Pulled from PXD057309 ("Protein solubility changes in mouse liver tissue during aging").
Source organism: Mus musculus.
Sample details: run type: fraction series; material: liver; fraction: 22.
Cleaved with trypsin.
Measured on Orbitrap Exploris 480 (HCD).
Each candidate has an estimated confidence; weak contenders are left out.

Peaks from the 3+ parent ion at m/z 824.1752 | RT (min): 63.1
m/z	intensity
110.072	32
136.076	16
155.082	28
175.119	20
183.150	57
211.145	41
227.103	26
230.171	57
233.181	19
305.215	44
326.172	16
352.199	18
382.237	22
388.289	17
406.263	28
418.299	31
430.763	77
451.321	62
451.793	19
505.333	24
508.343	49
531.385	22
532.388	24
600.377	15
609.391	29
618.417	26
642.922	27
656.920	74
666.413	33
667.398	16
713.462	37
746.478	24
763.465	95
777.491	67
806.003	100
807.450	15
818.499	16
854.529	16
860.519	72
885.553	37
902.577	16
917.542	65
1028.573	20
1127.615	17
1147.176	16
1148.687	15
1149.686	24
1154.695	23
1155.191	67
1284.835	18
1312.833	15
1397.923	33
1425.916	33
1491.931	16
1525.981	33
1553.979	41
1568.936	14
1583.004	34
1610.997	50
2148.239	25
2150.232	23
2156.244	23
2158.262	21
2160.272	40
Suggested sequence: [TMTpro]-TVLQRPLSLIQGPPGTGK[TMTpro] [0.99]
Chemical formula: C99[13C]14H194N26[15N]4O30
Explained intensity: 69%
Bonds covered: 15 of 17
Assigned peaks: 806.003 is b12²⁺, 763.465 is y5, 430.763 is y6²⁺, 656.920 is b9²⁺, 860.519 is y6, 777.491 is b11²⁺, 917.542 is y7, 451.321 is y1, 183.150 is internal PL-CO, 1610.997 is b12, 508.343 is y2, 305.215 is intact tag, 211.145 is internal PL, 1553.979 is b11, 713.462 is b10²⁺, 885.553 is b5-NH3, 1583.004 is a12, 1397.923 is a10, 1425.916 is b10, 666.413 is y4, 1525.981 is a11, 609.391 is y3, 406.263 is b1, 155.082 is internal GP, 618.417 is b3, 505.333 is b2, 746.478 is b4, 382.237 is y5²⁺, 1028.573 is y8-NH3, 451.793 is b5²⁺, 1284.835 is a9, 854.529 is b13²⁺, 902.577 is b5, 818.499 is p-NH3³⁺, 1312.833 is b9, 600.377 is b8²⁺, 1568.936 is y13